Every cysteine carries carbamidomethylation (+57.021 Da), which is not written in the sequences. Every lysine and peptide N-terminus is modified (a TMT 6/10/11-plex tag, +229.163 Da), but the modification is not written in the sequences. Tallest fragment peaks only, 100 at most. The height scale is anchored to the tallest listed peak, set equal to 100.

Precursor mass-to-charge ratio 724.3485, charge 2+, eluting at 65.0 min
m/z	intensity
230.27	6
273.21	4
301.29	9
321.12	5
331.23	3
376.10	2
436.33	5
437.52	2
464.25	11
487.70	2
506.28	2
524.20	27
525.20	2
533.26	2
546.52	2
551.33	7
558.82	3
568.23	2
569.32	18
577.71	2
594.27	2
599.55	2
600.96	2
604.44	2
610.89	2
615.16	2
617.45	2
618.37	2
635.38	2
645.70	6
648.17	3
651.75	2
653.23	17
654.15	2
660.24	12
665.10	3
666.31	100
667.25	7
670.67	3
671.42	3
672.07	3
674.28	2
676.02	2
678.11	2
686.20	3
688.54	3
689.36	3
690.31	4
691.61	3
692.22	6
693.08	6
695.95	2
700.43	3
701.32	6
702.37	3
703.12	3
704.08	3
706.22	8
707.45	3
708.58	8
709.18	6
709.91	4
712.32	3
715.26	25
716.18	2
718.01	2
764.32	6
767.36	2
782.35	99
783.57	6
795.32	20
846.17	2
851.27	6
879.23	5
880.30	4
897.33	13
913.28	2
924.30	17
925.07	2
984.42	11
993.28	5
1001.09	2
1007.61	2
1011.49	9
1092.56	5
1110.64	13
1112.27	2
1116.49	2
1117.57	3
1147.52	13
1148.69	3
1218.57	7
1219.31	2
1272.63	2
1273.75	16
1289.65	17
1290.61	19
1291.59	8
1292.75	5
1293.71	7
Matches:
- AYSN[+0.9840]EESVYR	0.99
Modifications: deamidation on N4; Molecular formula: C60[13C]4H95N14[15N]O23; Calculated monoisotopic mass: 1446.6830 Da; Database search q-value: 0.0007; Protein: Cysteine proteinase 3 (PAPYR_4422, A0ABQ8UKC4); Protein positions: 36-45
What each peak is: 273.21: a1; 301.29: b1; 321.12: y2-17; 436.33: a2; 464.25: b2; 524.20: y4; 525.20: y4+i; 551.33: b3; 635.38: y5-18; 648.17: b4-18; 653.23: y5; 654.15: y5+i; 666.31: b4; 667.25: b4+i; 715.26: parent-18^2; 764.32: y6-18; 782.35: y6; 795.32: b5; 897.33: y7; 924.30: b6; 984.42: y8; 1011.49: b7; 1092.56: b8-18; 1110.64: b8; 1147.52: y9; 1148.69: y9+i; 1273.75: b9

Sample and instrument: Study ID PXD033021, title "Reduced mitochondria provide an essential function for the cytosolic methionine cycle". Taxon: Paratrimastix pyriformis. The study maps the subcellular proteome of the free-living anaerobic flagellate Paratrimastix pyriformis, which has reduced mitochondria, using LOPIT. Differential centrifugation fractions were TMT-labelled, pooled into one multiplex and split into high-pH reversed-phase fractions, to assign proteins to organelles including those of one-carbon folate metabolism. Sample conditions: material: cells; tmt channels: differential centrifugation subcellular fractions (LOPIT). Peptides were produced with trypsin as the protease. Run on Orbitrap Fusion, fragmented with CID. Low-resolution MS/MS; allow 0.5 m/z on fragment masses.